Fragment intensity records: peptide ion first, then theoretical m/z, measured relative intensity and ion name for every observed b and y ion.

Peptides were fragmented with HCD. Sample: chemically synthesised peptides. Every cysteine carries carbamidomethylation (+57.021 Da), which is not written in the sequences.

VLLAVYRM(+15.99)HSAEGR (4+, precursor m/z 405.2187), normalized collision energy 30
175.12 ... 20 [y1]; 181.10 ... 4 [y3^2+]; 213.16 ... 21 [b2]; 232.14 ... 18 [y2]; 328.66 ... 10 [y6^2+]; 361.18 ... 8 [y3]; 407.86 ... 9 [y10^3+]; 431.54 ... 13 [y11^3+]; 432.22 ... 26 [y4]; 469.24 ... 20 [y12^3+];
480.23 ... 8 [y8^2+]; 506.93 ... 3 [y13^3+]; 519.25 ... 27 [y5]; 561.76 ... 38 [y9^2+]; 611.29 ... 45 [y10^2+]; 646.81 ... 100 [y11^2+]; 656.31 ... 11 [y6]; 703.35 ... 16 [y12^2+]; 722.37 ... 2 [b13^2+]; 803.35 ... 2 [y7]

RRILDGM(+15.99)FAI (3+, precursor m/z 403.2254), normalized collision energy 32
132.10 ... 30 [y1]; 157.11 ... 1 [b2^2+]; 203.14 ... 3 [y2]; 270.19 ... 1 [b4^2+]; 313.21 ... 1 [b2]; 327.71 ... 48 [b5^2+]; 356.22 ... 95 [b6^2+]; 429.73 ... 100 [b7^2+]; 503.27 ... 16 [b8^2+]; 538.79 ... 2 [b9^2+];
654.40 ... 1 [b5]; 711.43 ... 2 [b6]; 858.46 ... 4 [b7]

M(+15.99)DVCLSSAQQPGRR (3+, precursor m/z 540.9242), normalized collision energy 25
175.12 ... 3 [y1]; 243.15 ... 1 [y4^2+]; 263.07 ... 20 [b2]; 362.14 ... 18 [b3]; 371.21 ... 1 [y6^2+]; 406.73 ... 2 [y7^2+]; 450.24 ... 6 [y8^2+]; 485.29 ... 1 [y4]; 493.76 ... 39 [y9^2+]; 522.17 ... 2 [b4];
550.30 ... 33 [y10^2+]; 630.32 ... 100 [y11^2+]; 679.85 ... 45 [y12^2+]; 737.36 ... 23 [y13^2+]

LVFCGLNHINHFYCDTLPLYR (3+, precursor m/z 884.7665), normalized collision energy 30
175.12 ... 48 [y1]; 213.16 ... 89 [b2]; 548.32 ... 75 [y4]; 653.33 ... 52 [b11^2+]; 762.45 ... 46 [y6]; 877.48 ... 42 [y7]; 924.95 ... 24 [y14^2+]; 1037.51 ... 81 [y8]; 1038.51 ... 20 [y16^2+]; 1067.02 ... 57 [y17^2+];
1147.04 ... 20 [y18^2+]; 1200.57 ... 75 [y9]; 1220.57 ... 100 [y19^2+]; 1347.64 ... 21 [y10]

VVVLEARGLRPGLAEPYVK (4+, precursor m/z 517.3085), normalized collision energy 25
147.11 ... 1 [y1]; 199.14 ... 14 [b2]; 246.18 ... 1 [y2]; 298.21 ... 1 [b3]; 411.30 ... 1 [b4]; 487.27 ... 1 [y9^2+]; 506.30 ... 1 [y4]; 509.63 ... 3 [y14^3+]; 520.98 ... 1 [b15^3+]; 552.65 ... 2 [y15^3+];
590.34 ... 11 [y16^3+]; 623.36 ... 100 [y17^3+]; 635.34 ... 1 [y5]; 650.37 ... 1 [y12^2+]; 656.39 ... 19 [y18^3+]; 780.96 ... 1 [b15^2+]; 911.02 ... 1 [b17^2+]; 973.54 ... 1 [y9]

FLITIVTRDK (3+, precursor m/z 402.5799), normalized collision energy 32
147.11 ... 5 [y1]; 261.16 ... 20 [b2]; 262.14 ... 2 [y2]; 309.68 ... 5 [y5^2+]; 366.22 ... 9 [y6^2+]; 374.24 ... 2 [b3]; 416.75 ... 18 [y7^2+]; 418.24 ... 4 [y3]; 473.29 ... 8 [y8^2+]; 519.29 ... 45 [y4];
529.83 ... 2 [y9^2+]; 618.36 ... 100 [y5]; 731.44 ... 54 [y6]; 832.49 ... 60 [y7]; 945.57 ... 1 [y8]

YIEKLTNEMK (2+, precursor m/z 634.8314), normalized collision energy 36
147.11 ... 64 [y1]; 277.15 ... 65 [b2]; 278.15 ... 75 [y2]; 406.20 ... 16 [b3]; 407.20 ... 17 [y3]; 432.24 ... 15 [y7^2+]; 496.26 ... 4 [b8^2+]; 496.76 ... 10 [y8^2+]; 521.24 ... 41 [y4]; 534.29 ... 4 [b4];
553.30 ... 18 [y9^2+]; 622.29 ... 78 [y5]; 647.38 ... 16 [b5]; 735.37 ... 99 [y6]; 748.42 ... 4 [b6]; 862.47 ... 3 [b7]; 863.47 ... 72 [y7]; 991.51 ... 13 [b8]; 992.51 ... 100 [y8]; 1105.59 ... 9 [y9]